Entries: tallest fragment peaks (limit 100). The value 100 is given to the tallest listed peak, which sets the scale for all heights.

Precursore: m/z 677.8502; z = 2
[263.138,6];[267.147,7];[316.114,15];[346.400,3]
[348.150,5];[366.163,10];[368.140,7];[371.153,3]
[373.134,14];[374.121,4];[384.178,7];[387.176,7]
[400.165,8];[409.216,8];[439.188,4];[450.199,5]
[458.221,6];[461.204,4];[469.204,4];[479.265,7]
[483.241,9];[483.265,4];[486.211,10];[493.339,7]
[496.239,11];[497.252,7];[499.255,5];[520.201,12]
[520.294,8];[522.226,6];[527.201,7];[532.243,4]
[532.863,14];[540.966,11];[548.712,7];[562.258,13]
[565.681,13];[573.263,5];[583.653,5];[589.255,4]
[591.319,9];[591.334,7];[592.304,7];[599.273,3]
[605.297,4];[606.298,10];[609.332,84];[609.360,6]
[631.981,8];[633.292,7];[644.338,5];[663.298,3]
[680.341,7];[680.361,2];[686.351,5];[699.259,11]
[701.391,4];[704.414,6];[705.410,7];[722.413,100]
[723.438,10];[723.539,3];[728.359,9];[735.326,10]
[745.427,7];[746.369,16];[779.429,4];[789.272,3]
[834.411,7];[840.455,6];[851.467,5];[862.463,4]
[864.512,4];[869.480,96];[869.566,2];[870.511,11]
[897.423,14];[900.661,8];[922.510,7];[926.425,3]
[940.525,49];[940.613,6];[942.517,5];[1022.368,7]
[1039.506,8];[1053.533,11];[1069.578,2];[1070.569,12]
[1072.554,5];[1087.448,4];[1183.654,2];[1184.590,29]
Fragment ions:
int(DEA) 316.114
y3+ 409.216
a5+ 458.221
b5+ 486.211
y5-H2O+ 591.319
y5-NH3+ 592.304
y5+ 609.332
b6+ 633.292
y6-H2O+ 704.414
y6+ 722.413
b7-H2O+ 728.359
b7+ 746.369
y7-H2O+ 851.467
y7+ 869.480
y8-H2O+ 922.510
y8+ 940.525
y9+ 1069.578
y10+ 1184.590
Proposed peptide: GLDEAFLLSSFR (very high)
Mods: none
Chemical formula: C62H95N15O19
Precursor error: -5.2 ppm
Explained intensity: 48%
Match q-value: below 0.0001

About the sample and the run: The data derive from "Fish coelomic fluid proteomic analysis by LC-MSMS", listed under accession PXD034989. Proteolysis: trypsin. Source instrument: timsTOF Pro.